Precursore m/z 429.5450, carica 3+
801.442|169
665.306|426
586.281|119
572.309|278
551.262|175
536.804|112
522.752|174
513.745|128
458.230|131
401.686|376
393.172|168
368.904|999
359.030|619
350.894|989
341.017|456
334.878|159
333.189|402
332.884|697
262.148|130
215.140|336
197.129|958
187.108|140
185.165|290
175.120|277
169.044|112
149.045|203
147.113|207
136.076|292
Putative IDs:
1. EIEIHNSMASR, probability 0.50
2. ELEIHNSMASR, probability 0.50
Leucine and isoleucine cannot be told apart here.
Observed mass: 1285.613 Da
Fragment annotation for the first candidate:
- 175.120: y1
- 215.140: a2
- 262.148: y2
- 333.189: y3
- 393.172: y7-NH3++
- 401.686: y7++
- 458.230: y8++
- 513.745: y9-H2O++
- 522.752: y9++
- 551.262: y5
- 665.306: y6

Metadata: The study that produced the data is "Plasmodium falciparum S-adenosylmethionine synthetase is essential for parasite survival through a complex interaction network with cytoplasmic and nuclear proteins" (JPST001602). Sample details: organism: Plasmodium falciparum; strain: NF54; extract: streptavidin pull-down of biotinylated proteins; method: nanoLC-MS/MS Orbitrap Exploris 480 DDA positive mode. Digestion protease: trypsin. Fragmented by HCD.